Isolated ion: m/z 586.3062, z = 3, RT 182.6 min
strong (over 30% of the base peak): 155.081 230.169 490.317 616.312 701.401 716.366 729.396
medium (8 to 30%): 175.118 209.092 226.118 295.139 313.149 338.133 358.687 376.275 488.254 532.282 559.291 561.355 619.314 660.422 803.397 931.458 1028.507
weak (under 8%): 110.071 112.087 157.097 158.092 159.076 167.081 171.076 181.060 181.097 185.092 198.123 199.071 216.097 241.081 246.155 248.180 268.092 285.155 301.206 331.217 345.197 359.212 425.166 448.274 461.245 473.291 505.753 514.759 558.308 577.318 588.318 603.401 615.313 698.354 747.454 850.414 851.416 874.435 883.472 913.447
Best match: (tmt)-EEAGLPGASPSATNAR
Certainty: 99%
PTMs: a TMT 6/10/11-plex tag on the N-terminus | Monoisotopic mass: 1755.8954 Da | Cleavages seen: 14 of 15 | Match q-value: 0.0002 | Protein match: Fibrocystin-L (CHLRE_07g340450v5, A0A2K3DKH4) | Protein's organism: Chlamydomonas reinhardtii | Residues the ladder does not order: T13-N14
Peak annotations:
* 112.087 = R-NH3 immonium
* 155.081 = internal PG
* 157.097 = internal SP-CO
* 158.092 = y1-NH3
* 159.076 = internal AS
* 167.081 = internal SP-H2O
* 175.118 = y1
* 185.092 = internal SP
* 216.097 = internal TN
* 226.118 = internal PGA
* 230.169 = tag ion
* 246.155 = y2
* 313.149 = internal PGAS
* 331.217 = a1
* 358.687 = y7 2+
* 359.212 = b1
* 461.245 = y4
* 488.254 = b2
* 505.753 = y11-H2O 2+
* 514.759 = y11 2+
* 532.282 = y5
* 559.291 = b3
* 588.318 = a4
* 616.312 = b4
* 619.314 = y6
* 698.354 = y7-H2O
* 701.401 = a5
* 716.366 = y7
* 729.396 = b5
* 803.397 = y8
* 874.435 = y9
* 883.472 = b7
* 913.447 = y10-H2O
* 931.458 = y10
* 1028.507 = y11

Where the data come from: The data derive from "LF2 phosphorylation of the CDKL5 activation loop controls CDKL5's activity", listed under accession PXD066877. Species of origin: Chlamydomonas reinhardtii. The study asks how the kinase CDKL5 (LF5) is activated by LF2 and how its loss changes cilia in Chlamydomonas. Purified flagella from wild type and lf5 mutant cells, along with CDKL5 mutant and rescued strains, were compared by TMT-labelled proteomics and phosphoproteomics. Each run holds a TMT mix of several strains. Recorded for this sample: method: TMT 6-plex, Q Exactive Plus. Digestion of the proteins employed trypsin. Fragmentation technique: HCD.